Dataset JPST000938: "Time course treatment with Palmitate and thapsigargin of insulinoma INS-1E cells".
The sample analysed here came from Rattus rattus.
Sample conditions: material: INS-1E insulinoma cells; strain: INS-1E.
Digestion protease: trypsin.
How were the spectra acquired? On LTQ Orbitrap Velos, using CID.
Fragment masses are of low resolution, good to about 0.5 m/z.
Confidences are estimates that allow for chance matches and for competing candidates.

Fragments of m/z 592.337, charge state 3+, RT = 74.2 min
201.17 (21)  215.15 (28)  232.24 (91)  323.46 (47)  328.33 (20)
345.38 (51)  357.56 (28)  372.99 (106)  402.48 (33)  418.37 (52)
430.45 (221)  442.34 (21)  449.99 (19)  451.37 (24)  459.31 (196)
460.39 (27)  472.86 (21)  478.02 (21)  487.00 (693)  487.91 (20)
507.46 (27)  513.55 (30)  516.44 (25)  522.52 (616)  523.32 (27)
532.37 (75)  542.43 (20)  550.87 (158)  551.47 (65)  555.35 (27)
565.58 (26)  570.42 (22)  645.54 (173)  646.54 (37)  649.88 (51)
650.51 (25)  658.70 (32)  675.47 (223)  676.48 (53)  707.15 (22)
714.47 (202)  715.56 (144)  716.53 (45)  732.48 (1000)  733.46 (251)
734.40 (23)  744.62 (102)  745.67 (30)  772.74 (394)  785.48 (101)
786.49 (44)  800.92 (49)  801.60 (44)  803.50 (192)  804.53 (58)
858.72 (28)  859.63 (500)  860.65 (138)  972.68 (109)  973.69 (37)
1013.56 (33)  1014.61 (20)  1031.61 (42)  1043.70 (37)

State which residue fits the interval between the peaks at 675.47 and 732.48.
A residue mass of 57.02, that of glycine (G), matches the observed gap of 57.01.

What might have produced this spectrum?
1. [iTRAQ8plex]-LNLVDLAGSENIGR | near certain

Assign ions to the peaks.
{"232.24": "y(2)+", "345.38": "y(3)+", "372.99": "b(4)++", "402.48": "y(8)++", "418.37": "b(1)+", "430.45": "b(5)++", "442.34": "y(4)-NH3+", "487.00": "b(6)++", "516.44": "y(10)++", "522.52": "b(7)++", "532.37": "b(2)+", "550.87": "b(8)++", "570.42": "y(5)-H2O+", "645.54": "b(3)+", "646.54": "b(3)+ isotope", "675.47": "y(6)+", "676.48": "y(6)+ isotope", "714.47": "y(7)-H2O+", "732.48": "y(7)+", "733.46": "y(7)+ isotope", "744.62": "b(4)+", "745.67": "b(4)+ isotope", "772.74": "b(12)++", "785.48": "y(8)-H2O+", "803.50": "y(8)+", "804.53": "y(8)+ isotope", "859.63": "b(5)+", "860.65": "b(5)+ isotope", "972.68": "b(6)+", "973.69": "b(6)+ isotope", "1013.56": "y(10)-H2O+", "1014.61": "y(10)-H2O+ isotope", "1031.61": "y(10)+", "1043.70": "b(7)+"}